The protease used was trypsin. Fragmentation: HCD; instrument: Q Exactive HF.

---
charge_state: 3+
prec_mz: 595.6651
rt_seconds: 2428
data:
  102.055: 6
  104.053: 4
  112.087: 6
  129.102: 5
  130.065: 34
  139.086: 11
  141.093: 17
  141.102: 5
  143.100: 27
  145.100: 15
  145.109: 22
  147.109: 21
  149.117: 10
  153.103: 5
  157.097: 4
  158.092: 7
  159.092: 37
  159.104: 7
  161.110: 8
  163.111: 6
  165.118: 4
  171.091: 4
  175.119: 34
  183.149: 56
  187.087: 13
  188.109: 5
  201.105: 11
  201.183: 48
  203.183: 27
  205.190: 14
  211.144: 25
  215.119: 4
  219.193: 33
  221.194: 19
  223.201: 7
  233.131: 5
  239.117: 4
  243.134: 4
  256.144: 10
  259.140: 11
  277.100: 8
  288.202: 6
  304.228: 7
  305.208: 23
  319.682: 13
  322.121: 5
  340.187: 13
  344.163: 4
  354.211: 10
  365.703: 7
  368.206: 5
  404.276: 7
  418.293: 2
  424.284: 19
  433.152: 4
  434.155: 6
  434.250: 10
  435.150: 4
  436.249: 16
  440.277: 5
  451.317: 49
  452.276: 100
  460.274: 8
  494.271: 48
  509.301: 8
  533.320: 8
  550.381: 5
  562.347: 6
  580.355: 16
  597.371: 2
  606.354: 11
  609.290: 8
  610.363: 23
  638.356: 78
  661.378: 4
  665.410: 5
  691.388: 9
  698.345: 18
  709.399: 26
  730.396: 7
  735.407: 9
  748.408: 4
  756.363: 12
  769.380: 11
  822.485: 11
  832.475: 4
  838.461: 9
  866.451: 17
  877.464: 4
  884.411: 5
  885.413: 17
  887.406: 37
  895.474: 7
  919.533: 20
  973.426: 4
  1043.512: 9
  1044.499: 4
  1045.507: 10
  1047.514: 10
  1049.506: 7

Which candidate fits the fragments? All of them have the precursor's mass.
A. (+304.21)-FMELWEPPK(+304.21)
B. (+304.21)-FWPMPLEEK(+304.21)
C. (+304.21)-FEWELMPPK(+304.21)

B ((+304.21)-FWPMPLEEK(+304.21)). b and y ions matched to peaks: 2 for A, 10 for B and 2 for C.

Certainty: 99%
Annotation:
y1+: 451.317
y2+: 580.355
y3+: 709.399
y4+: 822.485
y5+: 919.533
y5++: 460.274
b1+: 452.276
b2+: 638.356
b3+: 735.407
b4+: 866.451
y2-H2O+: 562.347
y3-H2O+: 691.388
a1+: 424.284
a2+: 610.363
int(PLE): 340.187
immonium E: 102.055
immonium M: 104.053
immonium W: 159.092
intact tag: 305.208